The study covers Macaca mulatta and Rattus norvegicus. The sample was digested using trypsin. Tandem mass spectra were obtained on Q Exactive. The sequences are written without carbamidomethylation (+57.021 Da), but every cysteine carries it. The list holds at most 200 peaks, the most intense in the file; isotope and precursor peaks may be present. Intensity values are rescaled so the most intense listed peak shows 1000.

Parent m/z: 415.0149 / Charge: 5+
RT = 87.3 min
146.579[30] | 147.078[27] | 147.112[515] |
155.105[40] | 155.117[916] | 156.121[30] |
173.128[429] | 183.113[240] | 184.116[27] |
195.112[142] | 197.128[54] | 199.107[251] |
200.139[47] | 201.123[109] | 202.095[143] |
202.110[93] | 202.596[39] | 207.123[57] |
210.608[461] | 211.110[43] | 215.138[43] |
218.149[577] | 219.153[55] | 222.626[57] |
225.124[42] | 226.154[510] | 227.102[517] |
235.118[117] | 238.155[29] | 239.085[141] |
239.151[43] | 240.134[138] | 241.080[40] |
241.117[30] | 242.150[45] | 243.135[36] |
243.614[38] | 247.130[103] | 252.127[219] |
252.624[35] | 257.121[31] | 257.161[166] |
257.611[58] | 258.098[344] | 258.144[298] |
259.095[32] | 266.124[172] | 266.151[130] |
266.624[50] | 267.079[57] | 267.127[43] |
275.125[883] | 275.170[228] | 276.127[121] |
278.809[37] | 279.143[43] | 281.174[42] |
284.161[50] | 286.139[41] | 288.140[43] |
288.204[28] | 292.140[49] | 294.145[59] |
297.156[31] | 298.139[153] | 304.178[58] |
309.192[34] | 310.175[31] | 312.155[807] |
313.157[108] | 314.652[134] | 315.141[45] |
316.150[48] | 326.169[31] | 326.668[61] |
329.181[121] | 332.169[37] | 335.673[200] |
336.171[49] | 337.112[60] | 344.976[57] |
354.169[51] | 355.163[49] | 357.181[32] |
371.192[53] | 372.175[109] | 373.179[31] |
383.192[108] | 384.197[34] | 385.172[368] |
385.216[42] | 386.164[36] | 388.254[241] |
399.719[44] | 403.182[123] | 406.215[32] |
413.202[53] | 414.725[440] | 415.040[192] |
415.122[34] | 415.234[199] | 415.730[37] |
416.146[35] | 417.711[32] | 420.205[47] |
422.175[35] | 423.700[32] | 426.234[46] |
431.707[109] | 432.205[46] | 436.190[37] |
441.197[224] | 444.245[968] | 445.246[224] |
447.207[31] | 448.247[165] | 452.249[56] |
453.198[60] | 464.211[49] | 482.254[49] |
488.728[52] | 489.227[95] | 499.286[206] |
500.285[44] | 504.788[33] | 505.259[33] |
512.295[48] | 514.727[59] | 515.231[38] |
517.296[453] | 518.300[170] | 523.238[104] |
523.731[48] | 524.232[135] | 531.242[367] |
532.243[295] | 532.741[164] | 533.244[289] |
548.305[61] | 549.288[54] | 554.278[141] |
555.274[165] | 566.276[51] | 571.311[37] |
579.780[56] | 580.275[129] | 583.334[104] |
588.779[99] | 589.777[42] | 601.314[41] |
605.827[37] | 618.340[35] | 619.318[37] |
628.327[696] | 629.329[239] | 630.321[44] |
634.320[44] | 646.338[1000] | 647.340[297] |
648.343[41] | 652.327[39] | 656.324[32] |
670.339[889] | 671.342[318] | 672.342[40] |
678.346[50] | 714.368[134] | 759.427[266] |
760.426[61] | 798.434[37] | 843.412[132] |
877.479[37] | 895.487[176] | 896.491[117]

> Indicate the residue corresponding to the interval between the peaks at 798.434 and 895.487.
Gap 97.053: proline (P), residue mass 97.053.

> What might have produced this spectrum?
HHQQPPHNSLPKPEPEAK
Assignment confidence: 0.99

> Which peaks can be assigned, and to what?
147.112 [y1], 218.149 [y2], 444.245 [y4], 222.626 [y4++], 670.339 [y6], 335.673 [y6++], 798.434 [y7], 399.719 [y7++], 895.487 [y8], 448.247 [y8++], 504.788 [y9++], 548.305 [y10++], 275.125 [b2], 403.182 [b3], 202.095 [b3++], 531.242 [b4], 266.124 [b4++], 314.652 [b5++], 431.707 [b7++], 288.140 [b7+++], 488.728 [b8++], 355.163 [b9+++], 588.779 [b10++], 200.139 [y2-H2O], 201.123 [y2-NH3], 329.181 [y3-H2O], 426.234 [y4-H2O], 555.274 [y5-H2O], 652.327 [y6-H2O], 326.668 [y6-H2O++], 877.479 [y8-H2O], 385.172 [b3-H2O], 257.121 [b4-H2O++], 257.611 [b4-NH3++], 354.169 [b6-H2O++], 523.238 [b9-H2O++], 523.731 [b9-NH3++], 579.780 [b10-H2O++], 580.275 [b10-NH3++], 247.130 [a2], 298.139 [internal PEA], 332.169 [internal PPH], 436.190 [internal PHNS], 452.249 [internal PKPE], 453.198 [internal PEPE], 524.232 [internal PEPEA], 533.244 [internal PPHNS], 678.346 [internal PKPEPE], 202.596 [b3++ isotope], 219.153 [y2 isotope], 266.624 [b4++ isotope], 276.127 [b2 isotope], 336.171 [y6++ isotope], 432.205 [b7++ isotope], 445.246 [y4 isotope], 671.342 [y6 isotope], 672.342 [y6 2nd isotope], 896.491 [y8 isotope]